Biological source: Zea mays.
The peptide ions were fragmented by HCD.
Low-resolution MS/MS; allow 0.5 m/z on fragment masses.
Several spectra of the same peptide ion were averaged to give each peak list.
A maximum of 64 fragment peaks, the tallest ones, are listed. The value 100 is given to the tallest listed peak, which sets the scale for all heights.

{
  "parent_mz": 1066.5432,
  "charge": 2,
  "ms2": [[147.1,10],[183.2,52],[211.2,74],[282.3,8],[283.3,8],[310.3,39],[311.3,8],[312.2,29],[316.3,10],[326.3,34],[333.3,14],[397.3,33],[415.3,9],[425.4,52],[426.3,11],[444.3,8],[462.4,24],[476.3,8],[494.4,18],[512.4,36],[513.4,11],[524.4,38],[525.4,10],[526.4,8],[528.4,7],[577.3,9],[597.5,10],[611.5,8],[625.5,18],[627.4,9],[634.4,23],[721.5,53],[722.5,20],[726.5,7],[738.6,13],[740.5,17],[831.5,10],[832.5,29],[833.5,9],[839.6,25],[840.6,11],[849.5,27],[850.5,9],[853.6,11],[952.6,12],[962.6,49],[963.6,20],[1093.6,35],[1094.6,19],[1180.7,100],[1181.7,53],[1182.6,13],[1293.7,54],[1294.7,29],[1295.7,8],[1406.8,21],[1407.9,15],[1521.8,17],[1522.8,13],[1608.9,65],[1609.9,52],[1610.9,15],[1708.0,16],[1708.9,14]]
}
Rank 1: VDPLVSDLLSMLQSGDESVK
Match confidence: 99%
Could also be: -
Mods: none; Elemental formula: C91H154N22O34S; Explained intensity: 71%; Backbone bonds with an ion: 16 of 19
Identified fragments: y1 at 147.1; b3 at 312.2; y3-NH3 at 316.3; y3 at 333.3; a4 at 397.3; b4 at 425.4; b4 isotope at 426.3; y4-H2O at 444.3; y4 at 462.4; b5 at 524.4; b5 isotope at 525.4; y5 at 577.3; b6 at 611.5; y6 at 634.4; y7 at 721.5; y7 isotope at 722.5; b7 at 726.5; y8-H2O at 831.5; y8-NH3 at 832.5; y8-NH3 isotope at 833.5; b8 at 839.6; b8 isotope at 840.6; y8 at 849.5; y8 isotope at 850.5; b9 at 952.6; y9 at 962.6; y9 isotope at 963.6; y10 at 1093.6; y10 isotope at 1094.6; y11 at 1180.7; y11 isotope at 1181.7; y12 at 1293.7; y12 isotope at 1294.7; y13 at 1406.8; y13 isotope at 1407.9; y14 at 1521.8; y14 isotope at 1522.8; y15 at 1608.9; y15 isotope at 1609.9; y16 at 1708.0; y16 isotope at 1708.9